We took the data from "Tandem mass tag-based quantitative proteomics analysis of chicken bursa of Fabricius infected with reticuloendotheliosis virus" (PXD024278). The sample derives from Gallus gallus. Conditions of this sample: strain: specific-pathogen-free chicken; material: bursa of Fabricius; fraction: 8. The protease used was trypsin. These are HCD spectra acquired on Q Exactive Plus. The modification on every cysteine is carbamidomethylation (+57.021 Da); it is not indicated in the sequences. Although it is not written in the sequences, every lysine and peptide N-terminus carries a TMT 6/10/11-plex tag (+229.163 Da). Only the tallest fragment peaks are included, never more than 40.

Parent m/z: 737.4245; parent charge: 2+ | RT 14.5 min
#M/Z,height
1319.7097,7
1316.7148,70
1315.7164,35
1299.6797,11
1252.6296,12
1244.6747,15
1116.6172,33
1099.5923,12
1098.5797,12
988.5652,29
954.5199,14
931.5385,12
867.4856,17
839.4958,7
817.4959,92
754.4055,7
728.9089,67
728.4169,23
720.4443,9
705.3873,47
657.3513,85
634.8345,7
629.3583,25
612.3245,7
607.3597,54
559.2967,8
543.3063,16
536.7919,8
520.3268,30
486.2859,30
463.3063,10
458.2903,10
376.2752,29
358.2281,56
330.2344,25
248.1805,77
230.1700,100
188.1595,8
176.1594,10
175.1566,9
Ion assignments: 376.28 is y1 +K, 463.31 is y2 +S, 520.33 is y3 +G, 607.36 is y4 +S, 720.44 is y5 +L, 817.50 is y6 +P, 931.54 is y7 +N, 988.57 is y8 +G, 1116.62 is y9 +Q, 358.23 is b1 +Q, 486.29 is b2 +Q, 543.31 is b3 +G, 657.35 is b4 +N, 754.41 is b5 +P, 867.49 is b6 +L, 954.52 is b7 +S, 1098.58 is b9 +GS, 1099.59 is y9-NH3, 330.23 is a1, 458.29 is a2, 629.36 is a4, 839.50 is a6, 728.42 is parent-H2O^2, 728.91 is parent-NH3^2, 230.17 is intact tag
Proposed sequence: QQGNPLSGSK
Probability correct: 99%
Formula: C57[13C]8H110N16[15N]2O20
Matched intensity: 71%
Cleavages seen: 9 of 9
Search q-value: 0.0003
Precursor neutral mass: 1472.834 Da